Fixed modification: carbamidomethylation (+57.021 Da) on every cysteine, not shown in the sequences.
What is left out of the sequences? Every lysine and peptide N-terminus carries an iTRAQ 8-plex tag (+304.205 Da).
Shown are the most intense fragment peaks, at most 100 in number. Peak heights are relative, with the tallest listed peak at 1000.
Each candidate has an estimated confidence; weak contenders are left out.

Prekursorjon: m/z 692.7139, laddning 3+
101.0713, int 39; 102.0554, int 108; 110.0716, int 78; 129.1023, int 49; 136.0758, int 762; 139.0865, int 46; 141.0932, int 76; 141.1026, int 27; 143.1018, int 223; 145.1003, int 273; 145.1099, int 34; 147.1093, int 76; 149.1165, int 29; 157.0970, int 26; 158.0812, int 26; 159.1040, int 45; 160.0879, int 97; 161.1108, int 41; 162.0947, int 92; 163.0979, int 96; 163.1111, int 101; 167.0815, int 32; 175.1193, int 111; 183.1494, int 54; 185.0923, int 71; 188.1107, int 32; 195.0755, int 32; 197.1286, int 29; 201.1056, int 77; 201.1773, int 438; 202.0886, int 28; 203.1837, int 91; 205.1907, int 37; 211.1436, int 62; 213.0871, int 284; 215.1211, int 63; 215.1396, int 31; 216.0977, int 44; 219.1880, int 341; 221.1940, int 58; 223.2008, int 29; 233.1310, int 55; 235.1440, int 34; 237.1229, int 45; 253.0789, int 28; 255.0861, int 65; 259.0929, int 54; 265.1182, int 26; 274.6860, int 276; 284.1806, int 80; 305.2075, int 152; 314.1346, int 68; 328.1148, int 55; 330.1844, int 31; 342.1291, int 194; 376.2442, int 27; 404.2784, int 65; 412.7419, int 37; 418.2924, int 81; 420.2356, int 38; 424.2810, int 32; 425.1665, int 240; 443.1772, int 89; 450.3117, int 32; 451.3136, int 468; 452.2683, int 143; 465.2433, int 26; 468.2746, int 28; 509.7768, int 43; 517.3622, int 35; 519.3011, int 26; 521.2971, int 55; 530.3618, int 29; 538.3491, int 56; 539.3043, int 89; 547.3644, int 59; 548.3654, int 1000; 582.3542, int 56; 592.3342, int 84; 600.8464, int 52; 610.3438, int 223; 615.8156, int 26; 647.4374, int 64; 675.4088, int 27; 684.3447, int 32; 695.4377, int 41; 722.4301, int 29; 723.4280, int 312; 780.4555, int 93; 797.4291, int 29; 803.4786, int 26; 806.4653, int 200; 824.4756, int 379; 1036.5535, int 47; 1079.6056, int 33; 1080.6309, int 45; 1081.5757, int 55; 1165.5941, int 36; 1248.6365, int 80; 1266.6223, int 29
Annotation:
451.3136 → y1
548.3654 → y2
274.6860 → y2²⁺
647.4374 → y3
539.3043 → b2
610.3438 → b3
723.4280 → b4
824.4756 → b5
1036.5535 → b7
1165.5941 → b8
521.2971 → b2-H2O
592.3342 → b3-H2O
806.4653 → b5-H2O
1248.6365 → b9-H2O
424.2810 → a1
582.3542 → a3
695.4377 → a4
185.0923 → int(PD-CO)
197.1286 → int(VP)
213.0871 → int(PD)
237.1229 → int(TY-CO)
265.1182 → int(TY)
342.1291 → int(PDE)
102.0554 → imm E
136.0758 → imm Y
305.2075 → whole tag
Best candidate: FSALTPDETYVPK
Reliability: firm, 99%
Runners-up: nothing close
Elemental formula: C82[13C]14H150N20[15N]2O28; Error: -9.7 ppm; Intensity explained: 50%; Cleavages seen: 9 of 12; Peptide ends: one end was not made by the enzyme

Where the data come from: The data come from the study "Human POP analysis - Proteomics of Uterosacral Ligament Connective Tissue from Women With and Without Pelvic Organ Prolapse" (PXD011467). The origin of the sample is Homo sapiens. Sample conditions: material: uterosacral ligament connective tissue. The proteins had been digested by trypsin. The data come from Q Exactive.